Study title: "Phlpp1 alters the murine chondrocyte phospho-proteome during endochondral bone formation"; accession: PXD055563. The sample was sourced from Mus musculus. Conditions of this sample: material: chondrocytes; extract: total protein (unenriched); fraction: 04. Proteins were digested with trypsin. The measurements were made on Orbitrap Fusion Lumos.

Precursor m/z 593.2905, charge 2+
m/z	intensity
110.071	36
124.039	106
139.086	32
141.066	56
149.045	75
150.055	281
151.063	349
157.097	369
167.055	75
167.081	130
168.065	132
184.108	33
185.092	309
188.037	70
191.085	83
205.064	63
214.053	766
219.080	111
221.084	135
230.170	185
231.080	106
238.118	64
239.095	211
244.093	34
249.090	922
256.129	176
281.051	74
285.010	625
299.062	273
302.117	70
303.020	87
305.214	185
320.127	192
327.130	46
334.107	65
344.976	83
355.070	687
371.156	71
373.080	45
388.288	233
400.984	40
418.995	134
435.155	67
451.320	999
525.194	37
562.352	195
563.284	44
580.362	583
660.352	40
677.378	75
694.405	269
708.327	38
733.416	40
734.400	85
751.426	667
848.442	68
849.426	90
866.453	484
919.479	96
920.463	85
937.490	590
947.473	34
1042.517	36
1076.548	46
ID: TM[+15.9949]ADGNEK[+304.2071] (prob. 99%)
Matched intensity: 54%
Backbone bonds with an ion: 6 of 7
Protein's organism: Mus musculus
Measured neutral mass: 1184.566 Da
Residues whose order the peaks leave open: T1-M2
Identified fragments: b(2)-CH4SO at 185.092; int(M[+15.9949]A-CO) at 191.085; int(M[+15.9949]A) at 219.080; b(2)-H2O at 231.080; int(NE) at 244.093; b(2) at 249.090; b(3)-CH4SO at 256.129; b(3)-H2O at 302.117; cleaved tag at 305.214; b(3) at 320.127; int(M[+15.9949]AD) at 334.107; b(4)-CH4SO at 371.156; b(4) at 435.155; y(1) at 451.320; y(2)-H2O at 562.352; y(2) at 580.362; y(3)-NH3 at 677.378; y(3) at 694.405; y(4)-H2O at 733.416; y(4)-NH3 at 734.400; y(4) at 751.426; y(5)-H2O at 848.442; y(5)-NH3 at 849.426; y(5) at 866.453; y(6)-H2O at 919.479; y(6)-NH3 at 920.463; y(6) at 937.490